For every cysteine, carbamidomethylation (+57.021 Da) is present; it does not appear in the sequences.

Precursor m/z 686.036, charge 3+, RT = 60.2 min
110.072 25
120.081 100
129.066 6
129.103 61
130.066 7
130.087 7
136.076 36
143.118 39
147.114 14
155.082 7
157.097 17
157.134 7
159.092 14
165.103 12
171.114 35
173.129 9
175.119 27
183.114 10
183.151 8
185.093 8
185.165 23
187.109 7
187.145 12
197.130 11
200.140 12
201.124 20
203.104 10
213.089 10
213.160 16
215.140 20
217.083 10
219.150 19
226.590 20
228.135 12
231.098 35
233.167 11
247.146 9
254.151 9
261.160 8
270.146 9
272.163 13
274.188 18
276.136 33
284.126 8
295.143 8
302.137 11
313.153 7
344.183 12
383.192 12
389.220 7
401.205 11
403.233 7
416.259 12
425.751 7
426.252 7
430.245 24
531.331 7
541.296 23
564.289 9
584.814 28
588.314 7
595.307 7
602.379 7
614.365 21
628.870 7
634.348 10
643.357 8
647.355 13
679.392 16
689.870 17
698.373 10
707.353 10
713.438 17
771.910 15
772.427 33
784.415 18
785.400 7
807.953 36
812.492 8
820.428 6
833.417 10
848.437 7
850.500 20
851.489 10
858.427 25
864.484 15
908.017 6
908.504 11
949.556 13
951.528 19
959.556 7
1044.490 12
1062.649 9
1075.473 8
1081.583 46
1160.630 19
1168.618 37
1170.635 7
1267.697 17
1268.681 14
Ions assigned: [(120.081, "Imm-F"), (1081.583, "y9"), (143.118, "a2"), (1168.618, "y10"), (171.114, "b2"), (584.814, "y10^2+"), (175.119, "y1"), (110.072, "Imm-H"), (541.296, "y9^2+"), (274.188, "y2"), (784.415, "y6"), (1267.697, "y11"), (689.870, "y12-17^2+"), (771.910, "y13^2+"), (647.355, "y5"), (272.163, "b3"), (383.192, "b4-18"), (344.183, "int. TEI"), (302.137, "int. ATE"), (401.205, "b4"), (634.348, "y11^2+"), (698.373, "y12^2+"), (254.151, "b3-18"), (284.126, "int. ATE-18"), (403.233, "y3"), (389.220, "int. IFQ")]
Best hit: VATEIFQVSPSLHMIEVR (99%)
Chemical formula: C92H150N24O27S | Matched intensity: 36% | Bond coverage: 13 of 17 | Neutral mass: 2055.086 Da | Stretches of unproven order: V1-A2, P10-L12, M14-I15

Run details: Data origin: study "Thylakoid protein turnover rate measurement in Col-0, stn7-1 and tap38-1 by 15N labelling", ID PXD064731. This one is from Arabidopsis thaliana. Experimental condition: strain: Col-0; genotype: wild type; treatment: 15N metabolic labelling. Protease for the digest: trypsin. Instrument used: Orbitrap Exploris 240. Fragmentation used: HCD.